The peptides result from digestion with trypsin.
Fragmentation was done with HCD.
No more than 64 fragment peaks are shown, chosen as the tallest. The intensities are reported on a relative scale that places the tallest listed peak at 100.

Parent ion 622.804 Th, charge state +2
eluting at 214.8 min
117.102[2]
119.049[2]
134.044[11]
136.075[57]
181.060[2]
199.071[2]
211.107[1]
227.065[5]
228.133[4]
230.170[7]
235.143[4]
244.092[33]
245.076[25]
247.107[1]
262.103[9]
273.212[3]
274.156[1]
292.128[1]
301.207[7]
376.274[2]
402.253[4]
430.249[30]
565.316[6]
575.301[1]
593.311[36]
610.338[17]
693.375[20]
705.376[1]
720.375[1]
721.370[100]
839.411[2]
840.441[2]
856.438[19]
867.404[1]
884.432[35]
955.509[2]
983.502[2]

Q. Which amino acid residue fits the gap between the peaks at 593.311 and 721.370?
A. With a residue mass of 128.059, glutamine (Q) matches the gap of 128.059.

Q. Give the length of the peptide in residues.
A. Length: 8 residues.

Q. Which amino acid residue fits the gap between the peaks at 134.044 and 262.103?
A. The gap is 128.059, which matches glutamine (Q), residue mass 128.059.

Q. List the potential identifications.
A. [+229.1629]-AEYQYVQD (confidence 0.99)

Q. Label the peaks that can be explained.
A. 721.370 -> b4; 136.075 -> immonium Y; 593.311 -> b3; 884.432 -> b5; 244.092 -> y2-H2O; 430.249 -> b2; 245.076 -> y2-NH3; 693.375 -> a4; 856.438 -> a5; 134.044 -> y1; 262.103 -> y2; 301.207 -> b1; 230.170 -> whole tag; 565.316 -> a3; 402.253 -> a2; 228.133 -> internal VQ; 273.212 -> a1; 955.509 -> a6; 983.502 -> b6; 292.128 -> internal YQ; 867.404 -> b5-NH3; 575.301 -> b3-H2O

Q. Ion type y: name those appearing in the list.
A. y1 and y2.